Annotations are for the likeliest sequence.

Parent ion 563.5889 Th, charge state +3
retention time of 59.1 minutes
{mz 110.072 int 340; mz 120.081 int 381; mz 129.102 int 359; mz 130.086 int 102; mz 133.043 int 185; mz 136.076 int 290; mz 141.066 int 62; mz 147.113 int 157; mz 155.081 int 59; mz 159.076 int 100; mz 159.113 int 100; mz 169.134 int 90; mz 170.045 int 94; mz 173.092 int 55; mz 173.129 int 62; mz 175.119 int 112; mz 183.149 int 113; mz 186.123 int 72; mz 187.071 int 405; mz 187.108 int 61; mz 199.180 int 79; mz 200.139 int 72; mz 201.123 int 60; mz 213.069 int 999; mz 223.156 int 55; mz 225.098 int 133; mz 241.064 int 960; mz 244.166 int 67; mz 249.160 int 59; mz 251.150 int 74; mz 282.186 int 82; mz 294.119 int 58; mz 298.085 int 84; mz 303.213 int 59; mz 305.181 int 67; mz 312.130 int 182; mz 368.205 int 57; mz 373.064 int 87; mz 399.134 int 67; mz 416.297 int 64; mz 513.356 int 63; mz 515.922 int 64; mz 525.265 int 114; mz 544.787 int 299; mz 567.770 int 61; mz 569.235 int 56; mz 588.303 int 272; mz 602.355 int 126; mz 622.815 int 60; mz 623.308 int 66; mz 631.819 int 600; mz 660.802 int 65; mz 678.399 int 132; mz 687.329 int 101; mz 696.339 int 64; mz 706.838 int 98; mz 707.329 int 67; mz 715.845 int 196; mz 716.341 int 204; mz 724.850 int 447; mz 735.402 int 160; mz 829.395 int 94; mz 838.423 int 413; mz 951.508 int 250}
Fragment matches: y1 (147.113), y2 (303.213), y3 (416.297), y4^2 (282.186), y5 (678.399), y6 (838.423), y7 (951.508), y8^2 (544.787), y9^2 (588.303), y10^2 (631.819), y11^2 (696.339), y12^2 (724.850), y13^3 (515.922), b2 (241.064), b3 (298.085), y1-H2O (129.102), y1-NH3 (130.086), y3-NH3^2 (200.139), y10-H2O^2 (622.815), y10-NH3^2 (623.308), y11-H2O^2 (687.329), y12-H2O^2 (715.845), y12-NH3^2 (716.341), a2 (213.069), internal PG (155.081), internal GE-CO (159.076), internal GE (187.071), internal HI-CO (223.156), internal SH (225.098), internal HI (251.150), internal SSH-H2O (294.119), internal SSH (312.130), immonium H (110.072), immonium F (120.081), immonium C(cam) (133.043)
ID: C[+39.9949]PGESSHIC[+57.0215]DFIRK (prob. 0.75)
Observed mass: 1687.745 Da

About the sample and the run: The analysed material came from Homo sapiens. Conditions of this sample: strain: LN308 glioblastoma cell line; material: conditioned medium (secretome); medium: serum-free DMEM; extract: ethanol-precipitated proteins, tryptic digest. Peptides were generated by digestion with trypsin. Instrument and fragmentation method: Q Exactive, HCD.